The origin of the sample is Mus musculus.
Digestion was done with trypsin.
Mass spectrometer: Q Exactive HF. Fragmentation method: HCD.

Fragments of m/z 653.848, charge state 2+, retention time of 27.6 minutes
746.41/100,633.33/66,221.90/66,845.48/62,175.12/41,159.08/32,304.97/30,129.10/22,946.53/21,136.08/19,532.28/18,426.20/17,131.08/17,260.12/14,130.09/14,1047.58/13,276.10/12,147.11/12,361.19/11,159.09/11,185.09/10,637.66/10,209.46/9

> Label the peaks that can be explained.
175.12 [y1 +R]; 532.28 [y4 +TQQ]; 633.33 [y5 +T]; 746.41 [y6 +L]; 845.48 [y7 +V]; 946.53 [y8 +T]; 1047.58 [y9 +T]; 159.08 [b2 +SA]; 260.12 [b3 +T]; 131.08 [a2]

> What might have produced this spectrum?
1. SATTTVLTTQQR	99%

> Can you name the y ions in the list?
y1, y4, y5, y6, y7, y8 and y9.